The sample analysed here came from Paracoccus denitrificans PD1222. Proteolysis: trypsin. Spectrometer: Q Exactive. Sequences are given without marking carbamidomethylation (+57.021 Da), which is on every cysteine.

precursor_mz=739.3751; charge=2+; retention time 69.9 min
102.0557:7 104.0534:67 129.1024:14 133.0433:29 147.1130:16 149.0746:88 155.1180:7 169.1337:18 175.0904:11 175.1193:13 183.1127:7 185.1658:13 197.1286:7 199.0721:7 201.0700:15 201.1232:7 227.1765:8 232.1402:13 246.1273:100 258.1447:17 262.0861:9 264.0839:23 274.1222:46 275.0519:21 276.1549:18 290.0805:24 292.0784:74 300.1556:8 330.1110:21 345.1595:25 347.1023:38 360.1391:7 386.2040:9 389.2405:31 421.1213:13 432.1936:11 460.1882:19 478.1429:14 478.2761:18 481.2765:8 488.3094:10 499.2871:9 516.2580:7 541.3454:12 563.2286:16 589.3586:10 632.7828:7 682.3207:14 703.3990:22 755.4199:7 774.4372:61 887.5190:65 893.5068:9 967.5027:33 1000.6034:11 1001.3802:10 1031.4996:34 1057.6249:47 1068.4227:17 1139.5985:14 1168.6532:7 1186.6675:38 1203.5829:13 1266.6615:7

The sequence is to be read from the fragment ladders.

A neutral mass of 1476.736 Da follows from the precursor at m/z 739.3751 with charge 2+.

The y ladder begins at 19.018 (water plus a proton) and is read from the C-terminus:
y1 147.1130: +128.0952 = K
y2 276.1549: +129.0419 = E
y3 389.2405: +113.0856 = L/I
y4 488.3094: +99.0689 = V
y5 589.3586: +101.0492 = T
y6 703.3990: +114.0404 = N
y7 774.4372: +71.0382 = A
y8 887.5190: +113.0818 = L/I
y9 1000.6034: +113.0844 = L/I
y10 1057.6249: +57.0215 = G
y11 1186.6675: +129.0426 = E
Remaining mass between the last y ion and MH+: 291.08 = a gap that may be C(+57.02) + M (this step gives no order)

b ions in order from the N-terminus, measured from a proton (1.007):
b2 292.0784: +291.0711 = a gap that may be C(+57.02) + M (this step gives no order)
b3 421.1213: +129.0429 = E
b4 478.1429: +57.0216 = G

Result: [gap 291.0711]EGLLANTVLEK, incomplete where a mass is shown. L is written for L/I.

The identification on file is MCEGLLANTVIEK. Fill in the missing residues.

291.0711: MC[+57.0215], 291.071 by calculation
Total: 1476.732 Da calculated, 1476.736 Da from the precursor.

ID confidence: confident, 99%
Peak labels: {"102.06": "immonium E", "104.05": "immonium M", "129.10": "y1-H2O", "133.04": "immonium C(cam)", "147.11": "y1", "258.14": "y2-H2O", "264.08": "a2", "276.15": "y2", "292.08": "b2", "300.16": "internal EGL", "347.10": "internal CEG", "386.20": "internal ANTV", "389.24": "y3", "421.12": "b3", "460.19": "internal CEGL", "478.14": "b4", "488.31": "y4", "589.36": "y5", "703.40": "y6", "774.44": "y7", "887.52": "y8", "1000.60": "y9", "1057.62": "y10", "1168.65": "y11-H2O", "1186.67": "y11"}
Likely interfering peptide: CIATPDM[+15.9949]MPLVGR (2+), giving y1 175.12, y2 232.14, b2 274.12, b3 345.16, y5 541.35, y9 1031.50, y11 1203.58